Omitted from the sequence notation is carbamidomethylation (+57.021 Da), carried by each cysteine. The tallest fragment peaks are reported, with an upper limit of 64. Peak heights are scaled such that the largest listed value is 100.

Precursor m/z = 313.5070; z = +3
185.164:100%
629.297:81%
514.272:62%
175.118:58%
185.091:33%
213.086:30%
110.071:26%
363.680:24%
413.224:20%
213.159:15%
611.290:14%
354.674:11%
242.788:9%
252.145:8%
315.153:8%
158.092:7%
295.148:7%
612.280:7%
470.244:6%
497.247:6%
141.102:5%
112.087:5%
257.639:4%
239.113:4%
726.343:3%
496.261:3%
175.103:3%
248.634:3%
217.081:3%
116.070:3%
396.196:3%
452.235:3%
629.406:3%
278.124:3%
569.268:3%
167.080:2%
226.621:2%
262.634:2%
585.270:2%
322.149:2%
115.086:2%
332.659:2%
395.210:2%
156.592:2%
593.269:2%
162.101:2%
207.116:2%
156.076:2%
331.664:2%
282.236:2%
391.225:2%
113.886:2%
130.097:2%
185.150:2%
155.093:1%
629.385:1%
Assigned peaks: 175.118 y1 +R | 156.592 y2^2 +H | 413.224 y3 +T | 207.116 y3^2 | 514.272 y4 +T | 257.639 y4^2 | 629.297 y5 +D | 315.153 y5^2 | 363.680 y6^2 +P | 242.788 y6^3 | 213.159 b2 +VL | 158.092 y1-NH3 | 295.148 y2-NH3 | 395.210 y3-H2O | 396.196 y3-NH3 | 496.261 y4-H2O | 497.247 y4-NH3 | 248.634 y4-H2O^2 | 611.290 y5-H2O | 354.674 y6-H2O^2 | 185.164 a2 | 185.091 internal-PD-CO | 213.086 internal-PD | 217.081 internal-DT | 239.113 internal-TH | 110.071 H immonium | 112.087 R-NH3 immonium
Call: VLPDTTHR
Probability correct: 99%
Also possible: none
Modifications: none
Theoretical neutral mass: 937.4981 Da
Mass error: +1.1 ppm
Share of listed intensity explained: 87%
Bonds covered: 6 of 7
Observed mass: 937.499 Da
Order not fixed by the main ion series: V1-L2

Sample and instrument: Proteolytic enzyme: trypsin. Fragmentation was carried out by HCD, with Q Exactive as the instrument.